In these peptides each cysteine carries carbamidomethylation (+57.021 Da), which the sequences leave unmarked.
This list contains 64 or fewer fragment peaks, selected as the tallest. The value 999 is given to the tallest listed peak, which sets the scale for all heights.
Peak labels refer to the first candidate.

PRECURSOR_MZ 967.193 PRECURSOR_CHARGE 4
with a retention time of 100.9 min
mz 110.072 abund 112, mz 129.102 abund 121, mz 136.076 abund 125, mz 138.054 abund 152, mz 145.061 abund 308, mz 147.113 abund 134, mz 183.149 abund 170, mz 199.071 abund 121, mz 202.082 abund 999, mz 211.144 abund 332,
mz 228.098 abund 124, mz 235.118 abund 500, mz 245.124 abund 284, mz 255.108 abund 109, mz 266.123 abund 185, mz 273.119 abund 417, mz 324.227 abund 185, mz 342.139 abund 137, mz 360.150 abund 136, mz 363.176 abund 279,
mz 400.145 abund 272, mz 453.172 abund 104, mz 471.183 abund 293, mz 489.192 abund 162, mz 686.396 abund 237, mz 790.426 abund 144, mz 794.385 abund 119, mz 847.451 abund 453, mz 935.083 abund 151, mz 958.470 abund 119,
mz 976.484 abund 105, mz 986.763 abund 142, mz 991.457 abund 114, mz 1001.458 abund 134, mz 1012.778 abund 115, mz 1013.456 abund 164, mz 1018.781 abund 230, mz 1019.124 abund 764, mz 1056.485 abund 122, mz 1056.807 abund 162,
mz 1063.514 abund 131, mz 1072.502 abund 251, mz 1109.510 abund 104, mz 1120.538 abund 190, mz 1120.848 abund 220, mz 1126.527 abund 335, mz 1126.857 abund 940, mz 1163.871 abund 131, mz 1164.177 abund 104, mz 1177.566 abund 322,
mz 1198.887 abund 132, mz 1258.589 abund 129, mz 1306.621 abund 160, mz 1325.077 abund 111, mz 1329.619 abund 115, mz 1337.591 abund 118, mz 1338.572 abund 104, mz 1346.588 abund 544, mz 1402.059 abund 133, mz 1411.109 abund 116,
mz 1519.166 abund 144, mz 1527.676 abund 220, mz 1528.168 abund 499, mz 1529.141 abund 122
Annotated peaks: 110.072 H immonium | 129.102 y1-18 | 136.076 Y immonium | 145.061 b2 | 147.113 y1 | 183.149 internal PL-28 | 202.082 b3 | 211.144 internal PL | 235.118 internal PH | 245.124 a4 | 255.108 b4-18 | 266.123 internal HQ | 273.119 b4 | 324.227 internal PLL | 342.139 b5-18 | 360.150 b5 | 363.176 internal PHQ | 471.183 b6-18 | 489.192 b6 | 686.396 internal PLLPHQ | 790.426 y8 | 847.451 y9 | 958.470 y10-18 | 976.484 y10 | 991.457 y20-17^2+ | 1018.781 y29^3+ | 1019.124 y29^3+ isotope | 1056.485 y30^3+ | 1063.514 y11 | 1072.502 b20^2+ | 1120.538 y12 | 1126.527 y32^3+ | 1126.857 y32^3+ isotope | 1177.566 y13 | 1306.621 y14 | 1337.591 y26-18^2+ | 1346.588 y26^2+ | 1519.166 y29-17^2+ | 1527.676 y29^2+ | 1528.168 y29^2+ isotope
Peptide call: SGGASEPLLPHQPSLETQLYCGQAEGGSEGPSTSGTLK with a calcium ion in place of two protons (+37.947 Da); the site is not settled
Confidence: 0.40
Other contenders: none
Measured neutral mass: 3864.743 Da

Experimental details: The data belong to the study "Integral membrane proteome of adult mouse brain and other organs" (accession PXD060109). Biological source: Mus musculus. Experimental condition: genotype: wild type; material: spleen; extract: integral membrane fraction (carbonate-extracted); time: adult. The proteins were cleaved with trypsin.